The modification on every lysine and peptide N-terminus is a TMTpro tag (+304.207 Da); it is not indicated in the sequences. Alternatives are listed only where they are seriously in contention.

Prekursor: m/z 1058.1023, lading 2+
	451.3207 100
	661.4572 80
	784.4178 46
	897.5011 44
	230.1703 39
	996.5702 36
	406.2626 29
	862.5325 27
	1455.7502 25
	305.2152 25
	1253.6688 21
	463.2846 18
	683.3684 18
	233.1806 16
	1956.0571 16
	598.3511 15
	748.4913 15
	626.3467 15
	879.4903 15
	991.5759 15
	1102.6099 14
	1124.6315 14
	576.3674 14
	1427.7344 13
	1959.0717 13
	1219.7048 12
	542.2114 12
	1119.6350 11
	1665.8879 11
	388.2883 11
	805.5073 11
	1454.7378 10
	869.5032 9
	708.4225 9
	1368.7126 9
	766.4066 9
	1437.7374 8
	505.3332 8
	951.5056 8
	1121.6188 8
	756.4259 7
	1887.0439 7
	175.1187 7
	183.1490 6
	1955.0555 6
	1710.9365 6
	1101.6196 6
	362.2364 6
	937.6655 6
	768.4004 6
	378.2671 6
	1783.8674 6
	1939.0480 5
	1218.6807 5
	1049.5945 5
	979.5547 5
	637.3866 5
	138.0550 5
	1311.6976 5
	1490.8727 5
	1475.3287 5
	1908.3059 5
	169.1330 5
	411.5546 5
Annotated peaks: 451.32 (y1+); 661.46 (y3+); 748.49 (y4+); 805.51 (y5+); 862.53 (y6+); 991.58 (y7+); 1119.64 (y8+); 406.26 (b1+); 463.28 (b2+); 626.35 (b3+); 683.37 (b4+); 784.42 (b5+); 897.50 (b6+); 996.57 (b7+); 1124.63 (b8+); 1253.67 (b9+); 1454.74 (b12+); 1101.62 (y8-H2O+); 1102.61 (y8-NH3+); 766.41 (b5-H2O+); 879.49 (b6-H2O+); 378.27 (a1+); 598.35 (a3+); 756.43 (a5+); 869.50 (a6+); 1049.59 (prec-NH3++); 305.22 (tag ion)
Peptide: TGYGTLVQEGGSPIK
Chance of being right: 99%
PTMs: only the fixed ones; Chemical formula: C82[13C]14H157N19[15N]4O29; Monoisotopic mass: 2114.1869 Da; Error: +1.5 ppm; Cleavages seen: 13 of 14; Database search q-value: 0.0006; Protein: Succinyl-CoA:3-ketoacid coenzyme A transferase 1, mitochondrial (Oxct1, Q9D0K2); Protein positions: 159-173; Protein's organism: Mus musculus; Measured neutral mass: 2114.190 Da; Termini: one end was not made by the enzyme

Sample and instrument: The material is from Mus musculus. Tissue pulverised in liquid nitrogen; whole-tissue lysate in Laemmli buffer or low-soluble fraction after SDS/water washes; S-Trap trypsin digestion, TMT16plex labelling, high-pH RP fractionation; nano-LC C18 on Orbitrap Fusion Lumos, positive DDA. Conditions of this sample: strain: C57BL/6J; genotype: wild type; mixed in run: ages 6, 15, 24 and 30 months. The digestion used trypsin. Spectra were acquired on Orbitrap Fusion Lumos.